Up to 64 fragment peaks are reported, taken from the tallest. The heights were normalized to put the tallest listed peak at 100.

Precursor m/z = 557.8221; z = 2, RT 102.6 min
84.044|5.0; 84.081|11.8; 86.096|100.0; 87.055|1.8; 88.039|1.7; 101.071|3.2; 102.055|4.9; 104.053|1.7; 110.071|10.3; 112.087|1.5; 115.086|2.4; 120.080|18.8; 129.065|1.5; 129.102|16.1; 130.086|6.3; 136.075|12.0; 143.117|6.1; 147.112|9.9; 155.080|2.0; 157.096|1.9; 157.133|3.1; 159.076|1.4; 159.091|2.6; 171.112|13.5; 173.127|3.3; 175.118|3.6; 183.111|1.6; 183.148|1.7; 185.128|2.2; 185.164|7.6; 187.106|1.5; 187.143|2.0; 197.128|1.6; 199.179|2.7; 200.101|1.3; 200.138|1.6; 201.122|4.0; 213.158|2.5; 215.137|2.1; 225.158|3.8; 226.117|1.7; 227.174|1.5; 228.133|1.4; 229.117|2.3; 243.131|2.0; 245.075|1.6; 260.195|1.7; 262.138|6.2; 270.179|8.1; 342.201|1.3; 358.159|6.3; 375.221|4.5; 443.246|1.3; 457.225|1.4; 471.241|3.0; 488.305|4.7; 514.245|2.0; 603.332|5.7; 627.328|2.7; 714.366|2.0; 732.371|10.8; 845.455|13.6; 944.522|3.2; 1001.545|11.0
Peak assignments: imm. E-H2O 84.044; imm. K-NH3 84.081; imm. L/I 86.096; imm. D 88.039; imm. E 102.055; y1-H2O 129.102; y1-NH3 130.086; a2 143.117; y1 147.112; internal-GV 157.096; b2 171.112; internal-VI-CO 185.164; internal-LL-CO 199.179; internal-N[+0.9840]L-CO 201.122; internal-VI 213.158; internal-IE-CO 215.137; internal-LL 227.174; internal-N[+0.9840]L 229.117; internal-IE 243.131; internal-EN[+0.9840] 245.075; y2 262.138; b3 270.179; internal-VIE 342.201; internal-IEN[+0.9840] 358.159; y3 375.221; internal-VIEN[+0.9840] 457.225; internal-IEN[+0.9840]L 471.241; y4 488.305; y5 603.332; b6 627.328; y6-H2O 714.366; y6 732.371; y7 845.455; y8 944.522; y9 1001.545
Interpretation: IGVIEN[+0.9840]LLDK
Assignment confidence: 0.99
Mods: deamidation on N6
Molecular formula: C50H87N11O17
Precursor error: +1.4 ppm
Matched intensity: 75%
Backbone bonds with an ion: 9 of 9
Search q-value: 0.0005
Observed mass: 1113.630 Da
Residues the ladder does not order: none

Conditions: Proteins were digested with trypsin. Fragment spectra were generated by HCD and measured on Q Exactive Plus.